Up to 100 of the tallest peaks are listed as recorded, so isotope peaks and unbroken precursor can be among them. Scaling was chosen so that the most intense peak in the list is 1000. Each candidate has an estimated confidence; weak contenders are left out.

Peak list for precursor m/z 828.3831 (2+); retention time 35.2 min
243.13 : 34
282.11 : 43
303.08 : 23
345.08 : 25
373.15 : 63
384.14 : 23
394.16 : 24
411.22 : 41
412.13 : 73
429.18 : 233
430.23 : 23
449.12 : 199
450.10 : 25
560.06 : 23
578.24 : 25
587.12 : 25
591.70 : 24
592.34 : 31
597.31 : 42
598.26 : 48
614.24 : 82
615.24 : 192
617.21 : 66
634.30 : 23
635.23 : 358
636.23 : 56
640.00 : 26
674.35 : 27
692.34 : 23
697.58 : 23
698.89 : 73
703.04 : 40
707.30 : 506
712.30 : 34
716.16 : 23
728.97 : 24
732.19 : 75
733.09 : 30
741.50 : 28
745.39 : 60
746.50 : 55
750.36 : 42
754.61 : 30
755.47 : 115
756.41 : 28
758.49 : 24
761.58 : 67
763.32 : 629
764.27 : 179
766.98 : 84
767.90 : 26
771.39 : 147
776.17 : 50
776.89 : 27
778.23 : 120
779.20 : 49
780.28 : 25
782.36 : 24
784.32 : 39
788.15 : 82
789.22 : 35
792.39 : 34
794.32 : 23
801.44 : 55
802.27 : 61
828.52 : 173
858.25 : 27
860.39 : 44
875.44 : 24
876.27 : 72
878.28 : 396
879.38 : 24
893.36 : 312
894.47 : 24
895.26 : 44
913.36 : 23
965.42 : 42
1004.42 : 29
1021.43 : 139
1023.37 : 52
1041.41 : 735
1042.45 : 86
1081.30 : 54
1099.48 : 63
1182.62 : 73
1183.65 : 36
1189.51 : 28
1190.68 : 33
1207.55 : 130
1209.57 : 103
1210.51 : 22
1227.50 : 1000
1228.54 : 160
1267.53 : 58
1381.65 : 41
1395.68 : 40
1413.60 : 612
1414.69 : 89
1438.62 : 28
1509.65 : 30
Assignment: NKWWYDKGEC[+71.0371]GAK
Confidence: 0.90
Bonds covered: 12 of 12 | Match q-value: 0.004 | Precursor neutral mass: 1654.752 Da | Order not fixed by the main ion series: none
Identified fragments: 449.12 y4 | 578.24 y5 | 635.23 y6 | 763.32 y7 | 878.28 y8 | 1041.41 y9 | 1227.50 y10 | 614.24 y10++ | 1413.60 y11 | 707.30 y11++ | 771.39 y12++ | 243.13 b2 | 429.18 b3 | 615.24 b4 | 778.23 b5 | 893.36 b6 | 1021.43 b7 | 1207.55 b9 | 1381.65 b10 | 1438.62 b11 | 1509.65 b12 | 755.47 b12++ | 617.21 y6-H2O | 745.39 y7-H2O | 860.39 y8-H2O | 1023.37 y9-H2O | 1209.57 y10-H2O | 411.22 b3-H2O | 412.13 b3-NH3 | 597.31 b4-H2O | 598.26 b4-NH3 | 876.27 b6-NH3 | 1004.42 b7-NH3 | 1189.51 b9-H2O | 750.36 a5 | 430.23 b3 isotope | 450.10 y4 isotope | 636.23 y6 isotope | 764.27 y7 isotope | 779.20 b5 isotope | 879.38 y8 isotope | 894.47 b6 isotope | 1042.45 y9 isotope | 1228.54 y10 isotope | 1414.69 y11 isotope

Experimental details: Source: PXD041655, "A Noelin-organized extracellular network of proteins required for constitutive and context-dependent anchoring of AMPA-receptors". Organisms in this study: Mus musculus and Rattus norvegicus. Experimental condition: method: Orbitrap Elite, nanoLC-MS/MS, CID top-10, positive; genotype: Noelin-1/2/3 triple knockout; treatment: affinity purification with anti-GluA1-4 antibody mix. Protein cleavage by trypsin. Fragmentation used: CID. Expect fragment mass errors of up to 0.5 m/z.